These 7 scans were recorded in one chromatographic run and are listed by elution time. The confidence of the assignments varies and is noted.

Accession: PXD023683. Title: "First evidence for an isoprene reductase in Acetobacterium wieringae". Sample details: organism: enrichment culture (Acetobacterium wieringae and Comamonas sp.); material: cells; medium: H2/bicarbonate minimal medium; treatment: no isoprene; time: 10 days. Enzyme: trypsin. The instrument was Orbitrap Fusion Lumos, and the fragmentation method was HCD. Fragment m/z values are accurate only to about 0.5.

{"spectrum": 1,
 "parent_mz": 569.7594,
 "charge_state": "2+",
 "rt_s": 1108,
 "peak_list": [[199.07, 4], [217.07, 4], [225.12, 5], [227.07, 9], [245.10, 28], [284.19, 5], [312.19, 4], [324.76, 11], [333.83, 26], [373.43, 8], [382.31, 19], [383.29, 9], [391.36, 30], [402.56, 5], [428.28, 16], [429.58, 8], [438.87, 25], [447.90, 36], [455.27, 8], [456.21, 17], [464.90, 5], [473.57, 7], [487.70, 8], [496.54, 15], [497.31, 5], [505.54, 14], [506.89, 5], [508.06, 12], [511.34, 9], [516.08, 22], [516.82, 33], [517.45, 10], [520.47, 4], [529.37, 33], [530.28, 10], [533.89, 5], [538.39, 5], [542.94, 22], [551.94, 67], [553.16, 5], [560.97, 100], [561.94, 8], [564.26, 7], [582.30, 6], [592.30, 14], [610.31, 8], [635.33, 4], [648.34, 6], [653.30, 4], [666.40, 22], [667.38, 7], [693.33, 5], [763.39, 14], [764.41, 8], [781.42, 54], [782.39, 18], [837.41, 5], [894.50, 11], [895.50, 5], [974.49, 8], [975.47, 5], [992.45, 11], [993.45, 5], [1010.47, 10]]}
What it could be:
1. EDLN(+0.98)HTGSHK, 99%
Matched intensity: 59%
Assigned peaks:
- a2, 217.07
- b2-H2O, 227.07
- b2, 245.10
- y2, 284.19
- y6^2, 333.83
- y7^2, 391.36
- y4, 428.28
- y8^2, 447.90
- b4-H2O, 455.27
- b4-NH3, 456.21
- y9^2, 505.54
- y5-H2O, 511.34
- y5, 529.37
- y5+i, 530.28
- precursor-H2O^2, 560.97
- a5, 582.30
- b5-H2O, 592.30
- b5, 610.31
- y6-H2O, 648.34
- y6, 666.40
- y6+i, 667.38
- b6-H2O, 693.33
- y7-H2O, 763.39
- y7, 781.42
- y7+i, 782.39
- b8-H2O, 837.41
- y8, 894.50
- y8+i, 895.50
- b9-H2O, 974.49
- b9, 992.45
- b9+i, 993.45

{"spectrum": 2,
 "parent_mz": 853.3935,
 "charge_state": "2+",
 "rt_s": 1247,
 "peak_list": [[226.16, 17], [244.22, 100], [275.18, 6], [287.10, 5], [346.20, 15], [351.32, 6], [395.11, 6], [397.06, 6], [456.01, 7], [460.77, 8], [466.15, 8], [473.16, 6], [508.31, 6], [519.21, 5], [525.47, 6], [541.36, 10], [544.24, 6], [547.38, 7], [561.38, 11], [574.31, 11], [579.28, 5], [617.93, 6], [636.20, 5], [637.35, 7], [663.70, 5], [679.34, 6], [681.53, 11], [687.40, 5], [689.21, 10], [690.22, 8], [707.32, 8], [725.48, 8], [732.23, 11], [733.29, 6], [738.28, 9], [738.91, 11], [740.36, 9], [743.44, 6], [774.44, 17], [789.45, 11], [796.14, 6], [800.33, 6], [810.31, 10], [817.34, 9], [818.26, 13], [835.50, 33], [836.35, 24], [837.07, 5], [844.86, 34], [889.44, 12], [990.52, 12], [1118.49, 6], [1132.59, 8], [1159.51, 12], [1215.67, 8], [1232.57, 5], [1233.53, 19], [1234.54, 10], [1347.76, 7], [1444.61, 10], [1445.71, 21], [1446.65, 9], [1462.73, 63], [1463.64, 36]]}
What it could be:
1. DDNKTDKN(+0.98)NITSDPK, 85%
2. DDNKTDKNN(+0.98)ITSDPK, 10%
The fragments leave the site open.
Matched intensity: 54%
Assigned peaks under the best match:
- y2-H2O, 226.16
- y2, 244.22
- b4, 473.16
- y5, 547.38
- b5, 574.31
- y12^2, 681.53
- b6, 689.21
- y13^2, 738.28
- y7, 774.44
- y14^2, 796.14
- b7-NH3, 800.33
- b7, 817.34
- y8, 889.44
- y10, 1132.59
- b10, 1159.51
- y11-H2O, 1215.67
- a11, 1232.57
- y11, 1233.53
- y11+i, 1234.54
- b12, 1347.76
- b13-H2O, 1444.61
- b13-NH3, 1445.71
- b13-NH3+i, 1446.65
- b13, 1462.73
- b13+i, 1463.64

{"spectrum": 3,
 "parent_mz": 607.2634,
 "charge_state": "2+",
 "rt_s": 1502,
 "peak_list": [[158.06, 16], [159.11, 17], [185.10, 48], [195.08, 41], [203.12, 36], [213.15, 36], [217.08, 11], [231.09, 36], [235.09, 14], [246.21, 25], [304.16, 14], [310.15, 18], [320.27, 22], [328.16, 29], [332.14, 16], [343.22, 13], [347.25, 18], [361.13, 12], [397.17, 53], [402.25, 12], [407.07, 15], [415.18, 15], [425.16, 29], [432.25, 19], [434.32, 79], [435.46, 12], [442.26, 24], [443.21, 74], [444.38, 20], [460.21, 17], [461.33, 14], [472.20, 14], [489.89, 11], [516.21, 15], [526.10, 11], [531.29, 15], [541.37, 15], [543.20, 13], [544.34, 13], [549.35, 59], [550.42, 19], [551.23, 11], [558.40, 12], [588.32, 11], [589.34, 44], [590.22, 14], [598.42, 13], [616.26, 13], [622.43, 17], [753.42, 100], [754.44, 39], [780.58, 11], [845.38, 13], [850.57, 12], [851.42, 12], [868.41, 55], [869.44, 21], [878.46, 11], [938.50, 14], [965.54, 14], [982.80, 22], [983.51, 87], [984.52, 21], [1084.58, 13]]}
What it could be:
1. ETDDFGN(+0.98)STVK, 98%
Matched intensity: 55%
Assigned peaks:
- a2, 203.12
- b2-H2O, 213.15
- b2, 231.09
- y2, 246.21
- b3-H2O, 328.16
- y3, 347.25
- y4, 434.32
- y4+i, 435.46
- b4-H2O, 443.21
- b4-H2O+i, 444.38
- y5-H2O, 531.29
- y5, 549.35
- y5+i, 550.42
- y6-H2O, 588.32
- y6-NH3, 589.34
- precursor-H2O^2, 598.42
- y7, 753.42
- y7+i, 754.44
- y8, 868.41
- y8+i, 869.44
- y9, 983.51
- y9+i, 984.52
- y10, 1084.58

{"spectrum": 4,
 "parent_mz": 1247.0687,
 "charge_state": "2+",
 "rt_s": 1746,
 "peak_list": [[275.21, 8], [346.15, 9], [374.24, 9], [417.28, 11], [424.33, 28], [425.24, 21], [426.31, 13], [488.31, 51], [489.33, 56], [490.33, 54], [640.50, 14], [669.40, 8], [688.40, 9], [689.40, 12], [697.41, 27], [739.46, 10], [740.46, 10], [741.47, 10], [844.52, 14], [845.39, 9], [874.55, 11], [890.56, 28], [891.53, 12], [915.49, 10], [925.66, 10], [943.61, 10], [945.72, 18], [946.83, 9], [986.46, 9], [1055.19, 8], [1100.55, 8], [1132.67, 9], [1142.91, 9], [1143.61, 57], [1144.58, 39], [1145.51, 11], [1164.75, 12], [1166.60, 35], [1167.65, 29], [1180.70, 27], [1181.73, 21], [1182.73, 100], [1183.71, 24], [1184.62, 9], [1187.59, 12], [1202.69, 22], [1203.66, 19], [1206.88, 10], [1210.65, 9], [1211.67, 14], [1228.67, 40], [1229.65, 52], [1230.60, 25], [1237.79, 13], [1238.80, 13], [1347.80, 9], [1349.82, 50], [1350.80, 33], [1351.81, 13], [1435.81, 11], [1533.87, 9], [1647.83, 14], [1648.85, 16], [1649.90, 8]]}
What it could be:
1. SEEALSEVNADNEETGQTDVVAGK isolated at M+1, 75%
Assigned peaks:
- y3, 275.21
- b3, 346.15
- y4, 374.24
- b4, 417.28
- y7, 689.40
- y9, 874.55
- precursor-H2O^2, 1237.79
- y13, 1347.80
- y15, 1533.87
- y16, 1647.83
- y16+i, 1648.85

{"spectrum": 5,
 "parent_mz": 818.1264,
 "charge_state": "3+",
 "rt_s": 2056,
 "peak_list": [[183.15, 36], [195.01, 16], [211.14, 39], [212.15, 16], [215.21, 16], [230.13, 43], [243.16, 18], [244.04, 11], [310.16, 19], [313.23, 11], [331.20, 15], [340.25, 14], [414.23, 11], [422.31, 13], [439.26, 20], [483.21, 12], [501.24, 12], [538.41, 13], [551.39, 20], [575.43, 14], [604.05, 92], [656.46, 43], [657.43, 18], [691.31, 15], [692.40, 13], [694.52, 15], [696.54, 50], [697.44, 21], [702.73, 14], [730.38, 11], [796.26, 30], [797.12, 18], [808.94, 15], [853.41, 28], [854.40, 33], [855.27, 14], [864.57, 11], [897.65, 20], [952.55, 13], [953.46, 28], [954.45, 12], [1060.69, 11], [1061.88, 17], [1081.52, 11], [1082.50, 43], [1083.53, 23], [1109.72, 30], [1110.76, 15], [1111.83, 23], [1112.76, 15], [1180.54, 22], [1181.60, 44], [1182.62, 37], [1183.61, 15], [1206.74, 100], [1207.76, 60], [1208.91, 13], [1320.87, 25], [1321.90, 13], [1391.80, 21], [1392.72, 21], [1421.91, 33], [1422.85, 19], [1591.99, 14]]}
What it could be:
1. TQTLSQTVAVTN(+0.98)PPDLKPLTVVK isolated at M+1, 60%
2. TQTLSQ(+0.98)TVAVTNPPDLKPLTVVK isolated at M+1, 25%
3. TQTLSQTVAVTNPPDLKPLTVVK isolated at M+2, 5%
Either deamidation, or the instrument picked a heavier isotope.
Assigned peaks under the best match:
- b2, 230.13
- b3-H2O, 313.23
- b3, 331.20
- y11^2, 604.05
- y6, 656.46
- y6+i, 657.43
- y8, 897.65
- y10, 1109.72
- y10+i, 1110.76
- y21^2, 1111.83
- y11, 1206.74
- y11+i, 1207.76

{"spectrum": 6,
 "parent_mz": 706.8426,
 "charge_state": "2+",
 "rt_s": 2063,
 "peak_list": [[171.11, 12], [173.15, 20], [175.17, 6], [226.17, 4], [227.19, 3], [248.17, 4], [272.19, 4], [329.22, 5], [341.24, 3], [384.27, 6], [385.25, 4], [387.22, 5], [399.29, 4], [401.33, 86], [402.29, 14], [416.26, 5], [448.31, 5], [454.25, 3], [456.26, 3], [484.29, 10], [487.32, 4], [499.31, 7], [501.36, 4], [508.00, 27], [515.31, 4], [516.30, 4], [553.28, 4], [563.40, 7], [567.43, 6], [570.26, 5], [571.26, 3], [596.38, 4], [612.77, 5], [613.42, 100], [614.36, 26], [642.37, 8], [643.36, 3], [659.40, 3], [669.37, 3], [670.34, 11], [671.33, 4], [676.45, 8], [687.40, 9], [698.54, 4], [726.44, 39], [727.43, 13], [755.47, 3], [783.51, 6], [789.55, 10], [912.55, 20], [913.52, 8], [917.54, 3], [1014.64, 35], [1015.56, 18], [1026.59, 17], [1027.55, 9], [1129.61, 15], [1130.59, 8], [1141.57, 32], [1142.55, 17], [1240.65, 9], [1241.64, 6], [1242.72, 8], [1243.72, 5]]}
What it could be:
1. TAVDNWIPDPER, 99%
Matched intensity: 67%; Peptide ends: one end was not made by the enzyme
Assigned peaks:
- b2, 173.15
- y1, 175.17
- b3, 272.19
- y3-NH3, 384.27
- b4, 387.22
- y3, 401.33
- y3+i, 402.29
- b5-NH3, 484.29
- y4-NH3, 499.31
- b5, 501.36
- y4, 516.30
- y5-NH3, 596.38
- y5, 613.42
- y5+i, 614.36
- a6, 659.40
- b6-H2O, 669.37
- b6-NH3, 670.34
- b6-NH3+i, 671.33
- b6, 687.40
- y6, 726.44
- y6+i, 727.43
- b7-NH3, 783.51
- y7, 912.55
- y7+i, 913.52
- y8, 1026.59
- y8+i, 1027.55
- y9, 1141.57
- y9+i, 1142.55
- y10, 1240.65
- y10+i, 1241.64

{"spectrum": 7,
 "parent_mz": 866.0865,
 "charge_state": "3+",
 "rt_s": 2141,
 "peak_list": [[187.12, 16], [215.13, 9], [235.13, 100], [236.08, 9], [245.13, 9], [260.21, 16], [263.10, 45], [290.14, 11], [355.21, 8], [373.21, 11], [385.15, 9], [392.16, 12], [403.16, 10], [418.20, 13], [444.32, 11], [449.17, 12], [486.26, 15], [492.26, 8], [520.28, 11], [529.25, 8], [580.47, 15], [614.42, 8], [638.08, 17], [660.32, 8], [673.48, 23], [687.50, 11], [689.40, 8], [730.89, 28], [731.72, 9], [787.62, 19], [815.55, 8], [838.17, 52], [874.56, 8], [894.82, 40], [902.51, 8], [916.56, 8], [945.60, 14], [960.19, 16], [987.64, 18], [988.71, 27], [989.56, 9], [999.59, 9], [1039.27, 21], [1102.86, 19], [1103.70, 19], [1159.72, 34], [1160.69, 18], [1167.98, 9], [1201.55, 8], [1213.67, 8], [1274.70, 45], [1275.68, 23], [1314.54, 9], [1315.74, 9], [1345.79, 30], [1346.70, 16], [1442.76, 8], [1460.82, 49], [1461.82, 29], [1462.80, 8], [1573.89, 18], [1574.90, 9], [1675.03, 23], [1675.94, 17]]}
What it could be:
1. DFEGATGMITIDAN(+0.98)GDATKNEAIIK, 95%
Matched intensity: 79%
Assigned peaks:
- y3^2, 187.12
- a2, 235.13
- b2-H2O, 245.13
- y2, 260.21
- b2, 263.10
- y3-H2O, 355.21
- y3, 373.21
- b3, 392.16
- y4, 444.32
- b4, 449.17
- a5, 492.26
- b5, 520.28
- y11^2, 580.47
- y12^2, 638.08
- b7-H2O, 660.32
- y13^2, 673.48
- y6, 687.50
- y14^2, 730.89
- y15^2, 787.62
- y7, 815.55
- y16^2, 838.17
- y17^2, 894.82
- y8, 916.56
- y18^2, 960.19
- y9, 987.64
- y19^2, 988.71
- y20^2, 1039.27
- y11, 1159.72
- y11+i, 1160.69
- y23^2, 1167.98
- y12, 1274.70
- y12+i, 1275.68
- y13, 1345.79
- y13+i, 1346.70
- y14-H2O, 1442.76
- y14, 1460.82
- y14+i, 1461.82
- y15, 1573.89
- y15+i, 1574.90
- y16, 1675.03
- y16+i, 1675.94